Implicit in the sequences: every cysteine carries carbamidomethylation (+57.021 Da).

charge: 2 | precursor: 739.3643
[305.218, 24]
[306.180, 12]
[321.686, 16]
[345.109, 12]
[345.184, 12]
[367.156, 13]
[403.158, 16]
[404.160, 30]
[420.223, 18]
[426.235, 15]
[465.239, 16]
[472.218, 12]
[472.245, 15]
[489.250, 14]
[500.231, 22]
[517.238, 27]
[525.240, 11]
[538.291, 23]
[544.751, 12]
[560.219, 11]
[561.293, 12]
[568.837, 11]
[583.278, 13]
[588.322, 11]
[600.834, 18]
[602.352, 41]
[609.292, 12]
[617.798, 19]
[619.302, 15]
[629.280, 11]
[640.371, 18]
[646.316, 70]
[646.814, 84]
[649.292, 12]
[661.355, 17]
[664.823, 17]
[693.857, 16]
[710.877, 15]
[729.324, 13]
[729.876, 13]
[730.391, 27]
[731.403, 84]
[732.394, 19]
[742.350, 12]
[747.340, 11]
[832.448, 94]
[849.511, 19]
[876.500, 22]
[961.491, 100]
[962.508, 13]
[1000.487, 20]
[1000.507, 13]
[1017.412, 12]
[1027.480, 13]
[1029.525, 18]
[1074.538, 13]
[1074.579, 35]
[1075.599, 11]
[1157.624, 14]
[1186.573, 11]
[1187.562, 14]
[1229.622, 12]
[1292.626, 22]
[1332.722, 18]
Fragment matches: 731.403 y6, 832.448 y7, 961.491 y8, 1074.579 y9, 617.798 y10++, 646.316 y11++, 404.160 b4, 517.238 b5, 747.340 b7, 472.245 y8-H2O++, 609.292 y10-NH3++, 729.324 b7-H2O, 489.250 a5, 646.814 y11++ M+1
Likeliest peptide: SVGCLETAEEVKR (confidence 99%)
Elemental formula: C60H104N18O23S
Calculated mass: 1476.7242 Da
Mass error: -6.9 ppm
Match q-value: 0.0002
Protein match: Myosin-9 (MYH9, P35579)
Protein positions: 1376-1388
Specificity: one end was not made by the enzyme
Stretches of unproven order: S1-V2, A8-R13

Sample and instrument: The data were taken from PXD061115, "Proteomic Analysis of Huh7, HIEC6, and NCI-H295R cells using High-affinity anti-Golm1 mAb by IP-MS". The sample analysed here came from Homo sapiens. Experimental condition: strain: NCI-H295R; treatment: control IgG pull-down; extract: immunoprecipitation. Protease: trypsin. The instrument in this experiment was Bruker Daltonics timsTOF series.